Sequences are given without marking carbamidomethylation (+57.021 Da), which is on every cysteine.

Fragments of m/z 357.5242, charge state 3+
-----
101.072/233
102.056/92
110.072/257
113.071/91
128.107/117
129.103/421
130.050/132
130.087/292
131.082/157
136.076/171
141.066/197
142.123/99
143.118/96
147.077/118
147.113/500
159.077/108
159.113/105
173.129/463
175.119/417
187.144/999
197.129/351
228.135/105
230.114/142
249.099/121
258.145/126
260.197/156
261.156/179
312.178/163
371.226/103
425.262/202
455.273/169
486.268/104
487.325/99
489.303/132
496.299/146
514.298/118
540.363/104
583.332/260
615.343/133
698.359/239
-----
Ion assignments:
m/z 175.119: y1
m/z 312.178: y2
m/z 425.262: y3
m/z 496.299: y4
m/z 583.332: y5
m/z 698.359: y6
m/z 197.129: b2-H2O
m/z 187.144: a2
m/z 110.072: H immonium
Best match: TIGTDSALHR 98%
Mods: none
Mass error: -0.8 ppm
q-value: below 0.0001
Precursor neutral mass: 1069.551 Da

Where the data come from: organism=Homo sapiens. Digestion enzyme: trypsin. Instrument = Q Exactive HF; fragmentation = HCD.